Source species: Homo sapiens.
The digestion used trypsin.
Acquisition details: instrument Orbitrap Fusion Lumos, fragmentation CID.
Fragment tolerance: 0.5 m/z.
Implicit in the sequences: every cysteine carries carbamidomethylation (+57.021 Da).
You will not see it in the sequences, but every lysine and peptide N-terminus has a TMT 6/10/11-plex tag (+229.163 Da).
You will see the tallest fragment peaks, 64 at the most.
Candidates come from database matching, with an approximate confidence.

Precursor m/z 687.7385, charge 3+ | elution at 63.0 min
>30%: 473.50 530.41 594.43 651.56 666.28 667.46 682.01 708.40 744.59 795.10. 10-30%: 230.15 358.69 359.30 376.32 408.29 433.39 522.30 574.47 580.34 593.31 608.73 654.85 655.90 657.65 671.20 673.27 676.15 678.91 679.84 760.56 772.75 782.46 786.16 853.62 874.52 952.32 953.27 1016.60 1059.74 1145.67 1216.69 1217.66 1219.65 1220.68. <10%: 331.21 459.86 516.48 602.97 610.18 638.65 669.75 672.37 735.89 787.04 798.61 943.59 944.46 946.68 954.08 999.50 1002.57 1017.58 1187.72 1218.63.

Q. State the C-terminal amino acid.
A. It is lysine (K).

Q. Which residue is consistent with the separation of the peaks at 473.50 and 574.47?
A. A residue mass of 101.05, that of threonine (T), matches the observed gap of 100.97.

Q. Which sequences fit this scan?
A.
1. KEVMLQNGETPK - 0.99

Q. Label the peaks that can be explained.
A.
376.32,y1
473.50,y2
574.47,y3
760.56,y5
874.52,y6
1002.57,y7
408.29,b3^2
946.68,b4
1059.74,b5
530.41,b5^2
1187.72,b6
594.43,b6^2
651.56,b7^2
744.59,b9^2
795.10,b10^2
798.61,b3-NH3
671.20,b8-H2O^2
786.16,b10-H2O^2
682.01,precursor-H2O^3

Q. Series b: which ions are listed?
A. b3, b4, b5, b6, b7, b9 and b10.